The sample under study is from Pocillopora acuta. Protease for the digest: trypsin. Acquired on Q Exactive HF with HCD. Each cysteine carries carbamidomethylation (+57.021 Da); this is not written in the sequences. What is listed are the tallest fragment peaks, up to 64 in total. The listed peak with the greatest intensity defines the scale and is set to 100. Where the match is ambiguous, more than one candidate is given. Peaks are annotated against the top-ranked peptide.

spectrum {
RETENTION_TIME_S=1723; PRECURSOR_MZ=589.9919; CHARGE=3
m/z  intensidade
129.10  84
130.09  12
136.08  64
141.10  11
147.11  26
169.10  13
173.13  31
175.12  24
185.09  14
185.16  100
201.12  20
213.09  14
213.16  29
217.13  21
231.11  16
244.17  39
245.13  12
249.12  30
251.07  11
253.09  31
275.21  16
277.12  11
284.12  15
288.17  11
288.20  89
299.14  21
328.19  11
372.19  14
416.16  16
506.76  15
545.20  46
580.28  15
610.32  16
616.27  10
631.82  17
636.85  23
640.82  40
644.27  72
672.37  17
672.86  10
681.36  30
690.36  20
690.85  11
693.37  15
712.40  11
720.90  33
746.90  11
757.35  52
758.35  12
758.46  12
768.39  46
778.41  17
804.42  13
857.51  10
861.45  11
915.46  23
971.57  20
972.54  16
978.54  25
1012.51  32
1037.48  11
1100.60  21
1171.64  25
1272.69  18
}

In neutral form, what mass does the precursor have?
1766.954 Da; that is (m/z − 1.00728) times 3.

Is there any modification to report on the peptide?
No modifications to list.

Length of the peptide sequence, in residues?
Residue count: 16.

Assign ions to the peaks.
{"y1 +R": 175.12, "y2 +I": 288.20, "y6": 758.46, "y7 +V": 857.51, "y8 +N": 971.57, "y9 +E": 1100.60, "y10 +A": 1171.64, "y11 +T": 1272.69, "y11^2+": 636.85, "y12^2+ +A": 672.37, "y13^2+ +P": 720.90, "y14^2+ +D": 778.41, "b2 +VI": 213.16, "b3 +D": 328.19, "a2": 185.16, "internal DPA": 284.12}

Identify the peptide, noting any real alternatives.
VIDPATAENVNLKDIR
Confidence: 0.99